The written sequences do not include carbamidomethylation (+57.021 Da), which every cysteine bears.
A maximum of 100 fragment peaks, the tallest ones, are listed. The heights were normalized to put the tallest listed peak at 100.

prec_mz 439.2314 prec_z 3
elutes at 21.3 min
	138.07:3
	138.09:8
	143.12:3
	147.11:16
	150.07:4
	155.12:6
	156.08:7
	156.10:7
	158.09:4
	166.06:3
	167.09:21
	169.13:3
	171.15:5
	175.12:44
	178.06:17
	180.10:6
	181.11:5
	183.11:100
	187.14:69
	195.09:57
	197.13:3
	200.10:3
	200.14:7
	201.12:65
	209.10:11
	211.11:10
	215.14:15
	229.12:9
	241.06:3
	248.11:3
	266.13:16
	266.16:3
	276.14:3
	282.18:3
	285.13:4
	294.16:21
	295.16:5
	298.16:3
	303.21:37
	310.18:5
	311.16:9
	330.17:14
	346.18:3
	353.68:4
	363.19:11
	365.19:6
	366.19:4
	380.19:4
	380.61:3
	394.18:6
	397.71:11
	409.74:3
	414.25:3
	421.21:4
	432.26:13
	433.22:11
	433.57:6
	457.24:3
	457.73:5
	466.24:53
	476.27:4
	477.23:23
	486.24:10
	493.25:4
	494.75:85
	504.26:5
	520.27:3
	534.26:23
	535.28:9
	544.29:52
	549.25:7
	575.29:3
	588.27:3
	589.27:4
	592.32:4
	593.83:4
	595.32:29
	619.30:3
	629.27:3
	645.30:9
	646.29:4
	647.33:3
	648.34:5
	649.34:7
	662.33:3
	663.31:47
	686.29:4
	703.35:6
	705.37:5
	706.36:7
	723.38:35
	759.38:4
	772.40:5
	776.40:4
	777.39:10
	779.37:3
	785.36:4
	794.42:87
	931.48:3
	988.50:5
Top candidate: EVVGHAQYEKR 99%
Modified residues: none; Elemental formula: C57H90N18O18; Calculated monoisotopic mass: 1314.6680 Da; Intensity explained: 59%; Taxon: Bombyx mori; Neutral mass: 1314.672 Da
Peak assignments:
794.42: y6
494.75: y8^2
201.12: a2
195.09: internal-GH
466.24: y7^2
544.29: y9^2
175.12: y1
303.21: y2
723.38: y5
595.32: y4
294.16: internal-VGH
167.09: internal-GH-CO
266.13: internal-GHA
330.17: y8^3
432.26: y3
397.71: y6^2
363.19: y9^3
209.10: internal-HA
777.39: y6-NH3
486.24: y8-NH3^2
211.11: b2-H2O
229.12: b2
706.36: y5-NH3
365.19: internal-VGHA
394.18: internal-GHAQ
703.35: b7-H2O
988.50: y8
457.73: y7-NH3^2
504.26: b5-H2O
181.11: internal-HA-CO
310.18: b3-H2O
705.37: y5-H2O
158.09: y1-NH3
353.68: y5-NH3^2
421.21: internal-YEK
593.83: y10^2
575.29: b6-H2O
298.16: y4^2
200.10: internal-AQ
457.24: y7-H2O^2
931.48: y7
414.25: y3-H2O

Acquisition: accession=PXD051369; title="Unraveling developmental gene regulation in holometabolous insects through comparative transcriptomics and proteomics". Taxonomy: Bombyx mori. Experimental condition: material: whole animal; time: pupa, day 3 post-pupation; stage: pupa. The proteins had been digested by trypsin. Fragmentation by HCD; spectra measured on Orbitrap Exploris 480.